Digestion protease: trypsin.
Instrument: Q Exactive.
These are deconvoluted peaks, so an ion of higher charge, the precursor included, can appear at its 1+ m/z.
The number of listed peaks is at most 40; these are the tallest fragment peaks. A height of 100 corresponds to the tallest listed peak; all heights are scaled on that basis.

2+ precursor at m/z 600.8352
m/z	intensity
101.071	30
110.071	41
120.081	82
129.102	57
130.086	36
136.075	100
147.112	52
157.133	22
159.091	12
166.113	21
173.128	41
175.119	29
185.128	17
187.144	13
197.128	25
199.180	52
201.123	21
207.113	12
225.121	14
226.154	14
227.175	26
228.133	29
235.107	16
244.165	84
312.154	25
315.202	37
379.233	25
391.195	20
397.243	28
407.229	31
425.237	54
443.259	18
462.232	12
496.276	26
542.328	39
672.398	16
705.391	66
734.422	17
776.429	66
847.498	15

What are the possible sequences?
(-17.03)-QLSLAYVQAPK (high)

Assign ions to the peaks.
immonium Q 101.071
y1-H2O+ 129.102
y1-NH3+ 130.086
immonium Y 136.075
y1+ 147.112
int(LA-CO) 157.133
int(LS-CO) 173.128
int(LA) 185.128
a2+ 197.128
int(LS) 201.123
b2-H2O+ 207.113
b2+ 225.121
y2-H2O+ 226.154
int(VQ) 228.133
int(AY) 235.107
y2+ 244.165
b3+ 312.154
y3+ 315.202
int(YVQ) 391.195
a4+ 397.243
b4-H2O+ 407.229
b4+ 425.237
y4+ 443.259
int(AYVQ) 462.232
b5+ 496.276
y5+ 542.328
y6+ 705.391
y7+ 776.429

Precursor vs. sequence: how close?
+0.7 ppm, based on a calculated m/z of 600.8348.

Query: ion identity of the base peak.
m/z 136.075 is assigned as immonium Y, that is, the immonium ion of tyrosine.

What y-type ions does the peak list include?
y1, y2, y3, y4, y5, y6 and y7.